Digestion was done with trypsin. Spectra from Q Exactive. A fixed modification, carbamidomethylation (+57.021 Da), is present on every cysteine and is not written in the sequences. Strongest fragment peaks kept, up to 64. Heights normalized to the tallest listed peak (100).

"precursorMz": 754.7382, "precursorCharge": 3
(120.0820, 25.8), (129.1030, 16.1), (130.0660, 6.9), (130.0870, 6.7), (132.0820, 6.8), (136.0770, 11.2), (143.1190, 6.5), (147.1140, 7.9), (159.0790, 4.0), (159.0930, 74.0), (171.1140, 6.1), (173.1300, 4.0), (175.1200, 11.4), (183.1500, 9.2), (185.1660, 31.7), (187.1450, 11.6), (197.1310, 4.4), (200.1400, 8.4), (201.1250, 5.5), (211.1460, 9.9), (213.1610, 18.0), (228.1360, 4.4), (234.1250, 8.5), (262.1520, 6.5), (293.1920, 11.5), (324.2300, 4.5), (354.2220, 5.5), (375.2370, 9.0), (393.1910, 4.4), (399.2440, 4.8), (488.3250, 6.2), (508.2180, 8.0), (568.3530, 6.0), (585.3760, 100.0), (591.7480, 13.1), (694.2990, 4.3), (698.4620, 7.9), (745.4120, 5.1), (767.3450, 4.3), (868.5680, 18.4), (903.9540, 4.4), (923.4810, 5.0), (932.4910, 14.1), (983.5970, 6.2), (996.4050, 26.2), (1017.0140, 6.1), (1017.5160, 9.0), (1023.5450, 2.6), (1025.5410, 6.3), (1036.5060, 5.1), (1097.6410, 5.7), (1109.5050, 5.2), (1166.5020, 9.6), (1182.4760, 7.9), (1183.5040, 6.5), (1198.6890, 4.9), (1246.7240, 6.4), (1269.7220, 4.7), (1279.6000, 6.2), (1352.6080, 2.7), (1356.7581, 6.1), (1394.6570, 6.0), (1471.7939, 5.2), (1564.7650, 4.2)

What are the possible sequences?
IVWPGTHDSATNDIGIPLISR - confident

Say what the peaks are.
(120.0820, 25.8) none, (129.1030, 16.1) none, (130.0660, 6.9) none, (130.0870, 6.7) none, (132.0820, 6.8) none, (136.0770, 11.2) none, (143.1190, 6.5) int(IG-CO), (147.1140, 7.9) none, (159.0790, 4.0) int(GT), (159.0930, 74.0) W immonium, (171.1140, 6.1) int(IG), (173.1300, 4.0) int(IS-CO), (175.1200, 11.4) y(1), (183.1500, 9.2) int(IP-CO), (185.1660, 31.7) a(2), (187.1450, 11.6) none, (197.1310, 4.4) none, (200.1400, 8.4) none, (201.1250, 5.5) int(IS), (211.1460, 9.9) int(IP), (213.1610, 18.0) b(2), (228.1360, 4.4) none, (234.1250, 8.5) none, (262.1520, 6.5) y(2), (293.1920, 11.5) y(5)++, (324.2300, 4.5) int(IPL), (354.2220, 5.5) none, (375.2370, 9.0) y(3), (393.1910, 4.4) int(PGTH), (399.2440, 4.8) b(3), (488.3250, 6.2) y(4), (508.2180, 8.0) int(PGTHD), (568.3530, 6.0) y(5)-NH3, (585.3760, 100.0) y(5), (591.7480, 13.1) none, (694.2990, 4.3) none, (698.4620, 7.9) y(6), (745.4120, 5.1) none, (767.3450, 4.3) none, (868.5680, 18.4) y(8), (903.9540, 4.4) none, (923.4810, 5.0) y(18)-H2O++, (932.4910, 14.1) y(18)++, (983.5970, 6.2) y(9), (996.4050, 26.2) none, (1017.0140, 6.1) y(19)-NH3++, (1017.5160, 9.0) y(19)-NH3++ iso1, (1023.5450, 2.6) none, (1025.5410, 6.3) y(19)++, (1036.5060, 5.1) none, (1097.6410, 5.7) y(10), (1109.5050, 5.2) none, (1166.5020, 9.6) none, (1182.4760, 7.9) none, (1183.5040, 6.5) none, (1198.6890, 4.9) y(11), (1246.7240, 6.4) none, (1269.7220, 4.7) y(12), (1279.6000, 6.2) b(12), (1352.6080, 2.7) none, (1356.7581, 6.1) y(13), (1394.6570, 6.0) b(13), (1471.7939, 5.2) y(14), (1564.7650, 4.2) b(15)

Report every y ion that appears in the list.
y1, y2, y3, y4, y5, y6, y8, y9, y10, y11, y12, y13, y14, y18 and y19.

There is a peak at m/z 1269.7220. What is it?
Assignment for m/z 1269.7220: y(12), i.e. the last 12 residues (ATNDIGIPLISR), charge 1+.

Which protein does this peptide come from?
AT4g34920/F11I11_160 (T11I11.160, Q9SW43), residues 60 to 80 (not unique: other genes encoding it, 2).